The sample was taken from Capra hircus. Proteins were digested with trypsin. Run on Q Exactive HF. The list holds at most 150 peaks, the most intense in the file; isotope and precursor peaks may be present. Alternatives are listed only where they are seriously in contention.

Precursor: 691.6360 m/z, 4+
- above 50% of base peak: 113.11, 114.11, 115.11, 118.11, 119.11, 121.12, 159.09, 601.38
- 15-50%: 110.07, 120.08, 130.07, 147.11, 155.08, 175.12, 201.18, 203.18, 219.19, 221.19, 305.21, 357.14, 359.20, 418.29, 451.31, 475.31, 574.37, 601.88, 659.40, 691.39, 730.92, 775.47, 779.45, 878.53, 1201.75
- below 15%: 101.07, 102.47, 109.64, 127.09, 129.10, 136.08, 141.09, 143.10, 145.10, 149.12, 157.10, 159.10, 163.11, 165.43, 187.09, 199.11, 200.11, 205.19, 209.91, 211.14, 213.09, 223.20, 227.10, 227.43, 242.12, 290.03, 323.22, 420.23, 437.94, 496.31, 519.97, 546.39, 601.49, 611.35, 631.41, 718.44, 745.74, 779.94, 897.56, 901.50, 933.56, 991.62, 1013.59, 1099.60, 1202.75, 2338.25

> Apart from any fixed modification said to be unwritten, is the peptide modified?
Yes. On the peptide: an iTRAQ 8-plex tag on the N-terminus and an iTRAQ 8-plex tag on K19.

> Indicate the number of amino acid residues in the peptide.
Its length is 22 residues.

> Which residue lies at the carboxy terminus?
Residue: arginine (R).

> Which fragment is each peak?
175.12	y1
359.20	y3
878.53	y5
991.62	y6
496.31	y6 2+
1201.75	y8
601.38	y8 2+
730.92	y11 2+
779.45	y12 2+
519.97	y12 3+
418.29	b1
475.31	b2
631.41	b4
718.44	b5
775.47	b6
546.39	a3
127.09	PG-CO internal
129.10	GV-CO internal
155.08	PG internal
157.10	GV internal
199.11	TP internal
211.14	PL internal
213.09	DP internal
242.12	PGS internal
357.14	PGSD internal
159.09	immonium W
305.21	whole tag
113.11	tag reporter
114.11	tag reporter
115.11	tag reporter
118.11	tag reporter
119.11	tag reporter
121.12	tag reporter
601.88	y8 2+ iso1
779.94	y12 2+ iso1

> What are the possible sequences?
(itraq8)-LGVGSGWSGTPGSDPLLSK(itraq8)PSR - 99%

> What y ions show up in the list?
y1, y3, y5, y6, y8, y11 and y12.

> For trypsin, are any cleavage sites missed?
Zero missed sites.

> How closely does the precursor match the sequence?
Against the calculated m/z of 691.6367, the error is -1.0 ppm.